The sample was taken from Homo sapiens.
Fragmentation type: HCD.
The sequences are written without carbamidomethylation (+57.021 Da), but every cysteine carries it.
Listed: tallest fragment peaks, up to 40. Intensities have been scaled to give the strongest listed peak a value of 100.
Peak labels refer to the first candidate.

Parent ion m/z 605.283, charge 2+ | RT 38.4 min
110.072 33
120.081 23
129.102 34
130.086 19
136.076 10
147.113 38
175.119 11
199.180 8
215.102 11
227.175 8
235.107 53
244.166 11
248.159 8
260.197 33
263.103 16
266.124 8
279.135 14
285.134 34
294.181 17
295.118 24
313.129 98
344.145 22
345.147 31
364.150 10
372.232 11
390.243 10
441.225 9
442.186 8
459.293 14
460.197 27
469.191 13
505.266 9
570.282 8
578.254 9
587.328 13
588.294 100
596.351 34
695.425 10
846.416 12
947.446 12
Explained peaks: 110.072 H immonium | 129.102 y1-H2O | 130.086 y1-NH3 | 136.076 Y immonium | 147.113 y1 | 260.197 y2 | 459.293 y4 | 596.351 y5
Candidates:
1. M[Oxidation]DTYSHQALK	0.90
Theoretical neutral mass: 1208.5496 Da
Explained intensity: 25%
Bond coverage: 4 of 9
Species: Homo sapiens
Order taken from the database: M1-S5, Q7-A8